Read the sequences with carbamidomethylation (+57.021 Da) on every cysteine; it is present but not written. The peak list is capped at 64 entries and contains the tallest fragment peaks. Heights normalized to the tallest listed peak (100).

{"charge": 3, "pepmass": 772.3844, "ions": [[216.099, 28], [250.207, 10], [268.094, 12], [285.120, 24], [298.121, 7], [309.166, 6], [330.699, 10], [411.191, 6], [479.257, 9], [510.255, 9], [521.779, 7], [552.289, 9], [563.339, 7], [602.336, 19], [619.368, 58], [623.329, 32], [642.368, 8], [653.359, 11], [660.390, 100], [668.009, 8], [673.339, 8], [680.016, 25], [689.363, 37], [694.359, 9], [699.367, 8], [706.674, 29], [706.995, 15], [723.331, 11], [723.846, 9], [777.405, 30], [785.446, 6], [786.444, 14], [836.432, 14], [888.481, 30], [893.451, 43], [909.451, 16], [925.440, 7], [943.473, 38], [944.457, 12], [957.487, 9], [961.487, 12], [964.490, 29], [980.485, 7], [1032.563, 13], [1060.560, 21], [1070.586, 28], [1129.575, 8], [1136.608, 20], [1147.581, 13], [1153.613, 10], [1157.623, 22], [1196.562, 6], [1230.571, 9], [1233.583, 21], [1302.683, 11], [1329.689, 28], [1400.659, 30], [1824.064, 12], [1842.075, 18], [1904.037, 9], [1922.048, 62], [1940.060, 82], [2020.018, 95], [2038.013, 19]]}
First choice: YR[Label:13C(6)]PEAPGPSVSLS[Phospho]PMPPSEVK[Label:2H(4)]
P(correct): 0.99
PTMs: a heavy SILAC label on R2, phosphorylation on S13 and a SILAC label on K21
Monoisotopic mass: 2314.1314 Da
Precursor error: -0.0 ppm
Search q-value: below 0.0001
From protein: Sodium channel modifier 1 (SCNM1, Q9BWG6)
Residues the ladder does not order: Y1-E4, P6-G7, P8-S9, L12-S13, P14-M15, S18-E19, V20-K21
Fragment matches: 250.207 y2, 309.166 b2-NH3, 330.699 y6++, 411.191 int PPSE, 479.257 y9-H3PO4++, 510.255 int PPSEV, 521.779 b10-H2O++, 552.289 b4, 563.339 y5, 623.329 b5, 660.390 y6, 777.405 b7, 888.481 y8, 925.440 b17++, 943.473 b9-H2O, 944.457 b9-NH3, 961.487 b9, 1032.563 a10, 1060.560 b10, 1070.586 y10-H3PO4, 1129.575 b11-H2O, 1147.581 b11, 1157.623 y11-H3PO4, 1329.689 b13-H3PO4

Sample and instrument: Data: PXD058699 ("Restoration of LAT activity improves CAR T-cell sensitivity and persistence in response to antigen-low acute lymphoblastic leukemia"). Sample: Homo sapiens. Proteolytic enzyme: trypsin. Acquisition was done on Q Exactive HF-X. Charge deconvolution was applied to those fragments whose charge was readable.